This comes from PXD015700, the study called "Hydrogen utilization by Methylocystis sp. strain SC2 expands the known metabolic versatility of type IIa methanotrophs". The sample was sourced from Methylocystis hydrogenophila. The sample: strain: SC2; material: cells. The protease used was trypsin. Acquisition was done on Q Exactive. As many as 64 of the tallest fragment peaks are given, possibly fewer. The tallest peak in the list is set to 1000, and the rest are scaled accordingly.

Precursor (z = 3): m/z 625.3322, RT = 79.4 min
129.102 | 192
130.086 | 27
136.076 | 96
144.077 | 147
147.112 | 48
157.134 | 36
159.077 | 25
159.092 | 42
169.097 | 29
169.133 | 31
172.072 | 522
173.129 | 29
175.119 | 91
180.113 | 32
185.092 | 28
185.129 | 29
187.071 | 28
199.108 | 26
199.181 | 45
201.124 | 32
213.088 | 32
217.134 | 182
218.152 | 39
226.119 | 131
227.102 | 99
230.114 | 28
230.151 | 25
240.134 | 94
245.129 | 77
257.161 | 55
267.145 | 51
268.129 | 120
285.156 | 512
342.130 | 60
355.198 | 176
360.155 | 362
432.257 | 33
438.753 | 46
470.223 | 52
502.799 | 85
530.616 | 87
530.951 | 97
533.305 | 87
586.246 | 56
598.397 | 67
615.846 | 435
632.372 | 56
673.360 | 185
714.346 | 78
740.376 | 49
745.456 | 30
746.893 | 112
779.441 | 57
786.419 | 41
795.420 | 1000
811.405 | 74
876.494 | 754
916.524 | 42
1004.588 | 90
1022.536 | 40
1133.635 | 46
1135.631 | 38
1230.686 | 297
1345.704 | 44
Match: NGIPFDPEKPFVTSGIR
Confidence: 99%
Competing matches: none
Elemental formula: C86H132N22O25
Share of listed intensity explained: 82%
Measured neutral mass: 1872.975 Da
Labelled peaks:
129.102 | 192 <unassigned>
130.086 | 27 <unassigned>
136.076 | 96 <unassigned>
144.077 | 147 <a2>
147.112 | 48 <unassigned>
157.134 | 36 <unassigned>
159.077 | 25 <unassigned>
159.092 | 42 <unassigned>
169.097 | 29 <unassigned>
169.133 | 31 <unassigned>
172.072 | 522 <b2>
173.129 | 29 <VT-CO internal>
175.119 | 91 <y1>
180.113 | 32 <unassigned>
185.092 | 28 <DP-CO internal>
185.129 | 29 <unassigned>
187.071 | 28 <unassigned>
199.108 | 26 <PE-CO internal>
199.181 | 45 <unassigned>
201.124 | 32 <VT internal>
213.088 | 32 <DP internal>
217.134 | 182 <PF-CO internal>
218.152 | 39 <unassigned>
226.119 | 131 <unassigned>
227.102 | 99 <PE internal>
230.114 | 28 <unassigned>
230.151 | 25 <unassigned>
240.134 | 94 <unassigned>
245.129 | 77 <PF internal>
257.161 | 55 <a3>
267.145 | 51 <b3-H2O>
268.129 | 120 <b3-NH3>
285.156 | 512 <b3>
342.130 | 60 <DPE internal>
355.198 | 176 <PEK internal>
360.155 | 362 <PFD internal>
432.257 | 33 <y4>
438.753 | 46 <y8²⁺>
470.223 | 52 <DPEK internal>
502.799 | 85 <y9²⁺>
530.616 | 87 <y14³⁺>
530.951 | 97 <y14³⁺ iso1>
533.305 | 87 <y5>
586.246 | 56 <unassigned>
598.397 | 67 <unassigned>
615.846 | 435 <y11²⁺>
632.372 | 56 <y6>
673.360 | 185 <y12²⁺>
714.346 | 78 <PFDPEK internal>
740.376 | 49 <unassigned>
745.456 | 30 <unassigned>
746.893 | 112 <y13²⁺>
779.441 | 57 <y7>
786.419 | 41 <y14-H2O²⁺>
795.420 | 1000 <y14²⁺>
811.405 | 74 <unassigned>
876.494 | 754 <y8>
916.524 | 42 <unassigned>
1004.588 | 90 <y9>
1022.536 | 40 <unassigned>
1133.635 | 46 <y10>
1135.631 | 38 <unassigned>
1230.686 | 297 <y11>
1345.704 | 44 <y12>